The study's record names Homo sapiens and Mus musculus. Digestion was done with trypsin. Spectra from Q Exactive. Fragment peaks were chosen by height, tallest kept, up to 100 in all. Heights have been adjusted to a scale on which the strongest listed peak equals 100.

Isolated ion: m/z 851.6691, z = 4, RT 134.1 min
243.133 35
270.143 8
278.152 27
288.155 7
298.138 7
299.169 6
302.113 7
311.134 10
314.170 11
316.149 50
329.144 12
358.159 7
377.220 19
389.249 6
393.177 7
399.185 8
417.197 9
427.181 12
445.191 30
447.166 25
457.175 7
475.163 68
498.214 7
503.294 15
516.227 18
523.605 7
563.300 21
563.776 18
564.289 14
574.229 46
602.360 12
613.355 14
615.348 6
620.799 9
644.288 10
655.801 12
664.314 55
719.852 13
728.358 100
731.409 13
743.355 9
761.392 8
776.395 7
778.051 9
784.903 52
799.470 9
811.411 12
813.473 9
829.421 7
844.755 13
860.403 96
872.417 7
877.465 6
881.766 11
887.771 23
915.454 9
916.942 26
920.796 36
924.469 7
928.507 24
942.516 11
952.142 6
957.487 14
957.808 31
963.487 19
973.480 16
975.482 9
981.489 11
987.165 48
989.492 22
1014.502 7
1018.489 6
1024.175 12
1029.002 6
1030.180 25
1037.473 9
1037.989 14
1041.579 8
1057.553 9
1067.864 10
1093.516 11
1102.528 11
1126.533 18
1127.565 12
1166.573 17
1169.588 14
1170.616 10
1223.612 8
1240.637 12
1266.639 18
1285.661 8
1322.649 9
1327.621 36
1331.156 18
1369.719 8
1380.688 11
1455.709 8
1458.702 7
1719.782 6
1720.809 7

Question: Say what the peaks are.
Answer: 389.25 y3, 503.29 y4, 602.36 y5, 731.41 y6, 989.49 y8, 1126.53 y9, 563.78 y9 2+, 620.80 y10 2+, 1327.62 y11, 664.31 y11 2+, 1455.71 y12, 728.36 y12 2+, 784.90 y13 2+, 523.61 y13 3+, 1719.78 y14, 860.40 y14 2+, 916.94 y15 2+, 973.48 y16 2+, 1037.99 y17 2+, 1102.53 y18 2+, 1166.57 y19 2+, 778.05 y19 3+, 1266.64 y21 2+, 844.76 y21 3+, 1331.16 y22 2+, 887.77 y22 3+, 1380.69 y23 2+, 920.80 y23 3+, 963.49 y24 3+, 987.17 y25 3+, 1030.18 y26 3+, 1067.86 y27 3+, 316.15 b3, 445.19 b4, 516.23 b5, 644.29 b6, 743.36 b7, 1458.70 b13, 655.80 y11-NH3 2+, 719.85 y12-NH3 2+, 776.40 y13-NH3 2+, 1029.00 y17-H2O 2+, 1093.52 y18-H2O 2+, 1322.65 y22-NH3 2+, 298.14 b3-H2O, 427.18 b4-H2O, 498.21 b5-H2O, 288.16 a3, 417.20 a4, 243.13 LE internal, 299.17 AQV internal, 311.13 EAQ-H2O internal, 314.17 LEA internal, 329.14 EAQ internal, 358.16 DLE internal, 393.18 C[Trioxidation]LK internal

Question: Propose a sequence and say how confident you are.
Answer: SDLEAQVESLKEELIC[Trioxidation]LKSNHEEEVNTLR
Estimated probability: 90%
Not ruled out: none in contention